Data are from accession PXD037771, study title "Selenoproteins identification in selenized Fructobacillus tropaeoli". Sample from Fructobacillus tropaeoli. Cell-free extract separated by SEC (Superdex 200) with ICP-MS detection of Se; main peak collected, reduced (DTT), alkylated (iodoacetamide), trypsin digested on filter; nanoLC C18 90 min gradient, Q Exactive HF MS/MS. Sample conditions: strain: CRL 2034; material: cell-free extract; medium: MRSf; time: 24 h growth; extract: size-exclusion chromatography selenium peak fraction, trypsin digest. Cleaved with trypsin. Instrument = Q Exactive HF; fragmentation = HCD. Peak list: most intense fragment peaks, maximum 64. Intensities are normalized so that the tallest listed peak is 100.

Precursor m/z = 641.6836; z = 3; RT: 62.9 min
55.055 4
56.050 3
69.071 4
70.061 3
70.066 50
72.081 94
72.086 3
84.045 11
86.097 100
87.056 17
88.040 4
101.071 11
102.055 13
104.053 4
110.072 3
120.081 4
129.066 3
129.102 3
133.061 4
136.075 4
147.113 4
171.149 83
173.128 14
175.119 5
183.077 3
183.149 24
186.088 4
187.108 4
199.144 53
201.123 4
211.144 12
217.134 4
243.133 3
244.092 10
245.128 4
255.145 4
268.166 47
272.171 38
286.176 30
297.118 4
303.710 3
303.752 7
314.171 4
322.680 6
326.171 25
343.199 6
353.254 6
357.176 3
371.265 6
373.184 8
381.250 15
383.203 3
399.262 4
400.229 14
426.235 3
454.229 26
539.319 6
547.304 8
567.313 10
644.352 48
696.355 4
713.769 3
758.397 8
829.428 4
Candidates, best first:
- VVSIPLDQIEANPFQPR, probability 99%
Error: +1.5 ppm
Share of listed intensity explained: 91%
Backbone bonds with an ion: 10 of 16
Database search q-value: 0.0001
Species: Fructobacillus tropaeoli
Neutral mass: 1922.029 Da
Order not fixed by the main ion series: P5-E10
Identified fragments: y1 +R = 175.119, y2 +P = 272.171, y3 +Q = 400.229, y4 +F = 547.304, y5 +P = 644.352, y5(2+) = 322.680, y6 +N = 758.397, y7 +A = 829.428, b2 +VV = 199.144, b3 +S = 286.176, b4 +I = 399.262, y2-NH3 = 255.145, y3-NH3 = 383.203, y5-NH3(2+) = 314.171, b3-H2O = 268.166, b4-H2O = 381.250, a2 = 171.149, a4 = 371.265, int. SI-CO = 173.128, int. IP-CO = 183.149, int. AN = 186.088, int. VS = 187.108, int. SI = 201.123, int. IP = 211.144, int. PF-CO = 217.134, int. IE = 243.133, int. DQ = 244.092, int. PF = 245.128, int. PLD = 326.171, int. LDQ = 357.176, int. PFQ = 373.184, int. PLDQ = 454.229, int. PLDQI = 567.313, int. PLDQIE = 696.355, Imm-P = 70.066, Imm-V = 72.081, Imm-E-H2O = 84.045, Imm-L/I = 86.097, Imm-N = 87.056, Imm-D = 88.040, Imm-Q = 101.071, Imm-E = 102.055, Imm-F = 120.081